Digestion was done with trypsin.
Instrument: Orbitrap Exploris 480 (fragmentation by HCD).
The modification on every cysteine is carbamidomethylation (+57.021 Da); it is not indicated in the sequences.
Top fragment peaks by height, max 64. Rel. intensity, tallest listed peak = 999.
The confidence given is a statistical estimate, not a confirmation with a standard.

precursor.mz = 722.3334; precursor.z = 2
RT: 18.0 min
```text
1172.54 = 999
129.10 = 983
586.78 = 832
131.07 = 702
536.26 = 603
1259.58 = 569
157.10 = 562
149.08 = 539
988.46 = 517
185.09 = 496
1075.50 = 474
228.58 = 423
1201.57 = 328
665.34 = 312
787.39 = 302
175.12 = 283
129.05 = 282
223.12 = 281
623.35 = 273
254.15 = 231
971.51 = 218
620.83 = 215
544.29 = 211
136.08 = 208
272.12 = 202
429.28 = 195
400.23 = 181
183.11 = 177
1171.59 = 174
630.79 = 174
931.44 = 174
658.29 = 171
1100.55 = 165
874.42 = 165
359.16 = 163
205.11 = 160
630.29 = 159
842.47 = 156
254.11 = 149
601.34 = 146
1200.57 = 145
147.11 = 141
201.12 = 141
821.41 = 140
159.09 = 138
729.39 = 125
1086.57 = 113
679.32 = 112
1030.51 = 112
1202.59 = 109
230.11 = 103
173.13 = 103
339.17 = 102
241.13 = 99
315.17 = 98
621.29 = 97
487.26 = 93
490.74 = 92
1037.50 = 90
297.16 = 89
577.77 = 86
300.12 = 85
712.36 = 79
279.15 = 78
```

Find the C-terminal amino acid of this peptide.
Arginine, written R.

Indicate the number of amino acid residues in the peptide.
It has 15 residues.

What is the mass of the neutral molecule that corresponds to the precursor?
Using (m/z − 1.00728) × 2, the mass is 1442.652 Da.

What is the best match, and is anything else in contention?
SPSPSGGSGWGSPQR (firm)

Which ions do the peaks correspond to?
{"a2": 157.10, "imm(W)": 159.09, "y1": 175.12, "b2": 185.09, "b3-H2O": 254.11, "b3": 272.12, "y3": 400.23, "y4": 487.26, "y5": 544.29, "y12-H2O++": 577.77, "y12++": 586.78, "y13-H2O++": 621.29, "y13++": 630.29, "y13++ M+1": 630.79, "y7": 787.39, "y8": 874.42, "y9": 931.44, "y10": 988.46, "y11": 1075.50, "y12": 1172.54, "y13": 1259.58}

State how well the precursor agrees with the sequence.
From the calculated m/z, 722.3342, an error of -1.1 ppm follows.

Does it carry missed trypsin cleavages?
It has none.

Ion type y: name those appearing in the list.
y1, y3, y4, y5, y7, y8, y9, y10, y11, y12 and y13.

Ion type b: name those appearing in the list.
b2 and b3.